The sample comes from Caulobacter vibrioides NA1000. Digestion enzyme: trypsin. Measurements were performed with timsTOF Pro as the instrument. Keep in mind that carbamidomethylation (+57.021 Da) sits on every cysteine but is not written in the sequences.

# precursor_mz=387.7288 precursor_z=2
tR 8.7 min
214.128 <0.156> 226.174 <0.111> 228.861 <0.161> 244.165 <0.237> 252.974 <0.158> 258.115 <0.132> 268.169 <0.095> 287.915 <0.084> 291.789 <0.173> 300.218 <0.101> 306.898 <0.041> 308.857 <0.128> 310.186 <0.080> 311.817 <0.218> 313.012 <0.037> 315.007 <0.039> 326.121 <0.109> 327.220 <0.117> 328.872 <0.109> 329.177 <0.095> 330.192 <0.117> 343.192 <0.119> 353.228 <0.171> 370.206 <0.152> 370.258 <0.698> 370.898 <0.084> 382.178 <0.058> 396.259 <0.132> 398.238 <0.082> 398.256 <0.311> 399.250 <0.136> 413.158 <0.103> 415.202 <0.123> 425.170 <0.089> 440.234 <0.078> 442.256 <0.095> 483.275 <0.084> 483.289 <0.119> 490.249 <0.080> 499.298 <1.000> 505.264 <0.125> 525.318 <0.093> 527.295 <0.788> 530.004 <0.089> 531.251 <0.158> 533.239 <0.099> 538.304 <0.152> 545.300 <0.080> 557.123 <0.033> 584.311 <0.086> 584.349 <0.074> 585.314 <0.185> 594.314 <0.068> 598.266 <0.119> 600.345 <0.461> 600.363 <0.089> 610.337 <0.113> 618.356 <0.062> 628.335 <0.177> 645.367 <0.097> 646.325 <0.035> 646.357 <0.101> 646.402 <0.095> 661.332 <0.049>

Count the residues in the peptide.
The peptide has 7 residues.

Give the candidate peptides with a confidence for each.
- RLGAETK - 98%

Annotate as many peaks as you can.
b5: 527.295
a4: 370.258
y6-H2O: 600.345
b4: 398.256
b6: 628.335
y5: 505.264
b3: 327.220
b6-H2O: 610.337
b3-NH3: 310.186
y6: 618.356

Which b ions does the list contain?
b3, b4, b5 and b6.